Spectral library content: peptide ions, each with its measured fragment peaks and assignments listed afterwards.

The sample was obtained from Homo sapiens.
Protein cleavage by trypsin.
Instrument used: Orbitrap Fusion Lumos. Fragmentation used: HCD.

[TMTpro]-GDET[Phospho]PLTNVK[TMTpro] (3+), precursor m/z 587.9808
183.149 ... 10
216.097 ... 10 int. TN
230.170 ... 6
294.181 ... 5 int. PLT-H2O
305.214 ... 8 intact tag
312.191 ... 5 int. PLT
343.196 ... 7
345.175 ... 12
370.698 ... 8
376.735 ... 7
379.704 ... 50
388.288 ... 7
393.701 ... 27
436.246 ... 24
450.243 ... 10
450.317 ... 5
451.320 ... 94 y1+
473.304 ... 6
477.263 ... 13 b2+
491.762 ... 17
500.767 ... 10
548.782 ... 5
550.388 ... 28 y2+
555.012 ... 9
561.015 ... 5
580.362 ... 8
606.305 ... 14 b3+
647.404 ... 7 y3-NH3+
664.431 ... 36 y3+
671.332 ... 5
685.383 ... 15
689.342 ... 100 b4-H3PO4+
695.389 ... 7
748.451 ... 7 y4-NH3+
765.478 ... 30 y4+
783.360 ... 15
786.394 ... 7 b5-H3PO4+
787.318 ... 7 b4+
899.478 ... 6 b6-H3PO4+
997.454 ... 6 b6+
P(correct): 0.99

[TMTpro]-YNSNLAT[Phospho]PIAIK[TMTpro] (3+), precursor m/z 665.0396
120.081 ... 15
178.398 ... 12
183.149 ... 42 int. PI-CO
211.144 ... 13 int. PI
230.170 ... 9
282.181 ... 17 int. PIA
294.181 ... 13
423.292 ... 14 y5++
448.743 ... 12
451.320 ... 100 y1+
464.811 ... 20 y6-H3PO4++
468.278 ... 12 b1+
517.267 ... 11
544.314 ... 9
552.367 ... 30
560.309 ... 28
564.404 ... 73 y2+
574.306 ... 27
582.320 ... 13 b2+
615.881 ... 14
616.851 ... 21
630.849 ... 12
632.379 ... 16 prec-H3PO4+++
635.441 ... 94 y3+
652.366 ... 11
669.352 ... 12 b3+
679.431 ... 11
681.409 ... 18
745.452 ... 11
748.524 ... 21 y4+
780.478 ... 11
783.394 ... 73 b4+
845.576 ... 24 y5+
868.485 ... 10 a5+
892.519 ... 12
896.478 ... 47 b5+
928.613 ... 10 y6-H3PO4+
967.515 ... 32 b6+
1050.551 ... 88 b7-H3PO4+
1054.344 ... 9
P(correct): 0.99

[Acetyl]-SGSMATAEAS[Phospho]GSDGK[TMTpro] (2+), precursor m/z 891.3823
230.170 ... 9
246.108 ... 9 a3+
256.092 ... 38 b3-H2O+
274.103 ... 35 b3+
305.214 ... 9 intact tag
369.176 ... 9
387.133 ... 55 b4-H2O+
405.143 ... 45 b4+
451.320 ... 17 y1+
454.243 ... 10 y7-H3PO4++
458.170 ... 9 b5-H2O+
476.180 ... 36 b5+
508.341 ... 53 y2+
541.207 ... 11
559.217 ... 34 b6-H2O+
577.228 ... 12 b6+
623.368 ... 33 y3+
630.254 ... 26 b7-H2O+
710.399 ... 16 y4+
767.421 ... 25 y5+
833.440 ... 14
836.442 ... 35 y6-H3PO4+
841.949 ... 62
842.444 ... 100
850.955 ... 17
851.444 ... 16
889.468 ... 10
907.479 ... 85 y7-H3PO4+
934.418 ... 10 y6+
1018.510 ... 23
1036.521 ... 43 y8-H3PO4+
1107.558 ... 45 y9-H3PO4+
1208.605 ... 28 y10-H3PO4+
1279.644 ... 12 y11-H3PO4+
1521.748 ... 9
1522.747 ... 18
1525.757 ... 9
1526.757 ... 10
1527.765 ... 13
1528.766 ... 14
P(correct): 0.99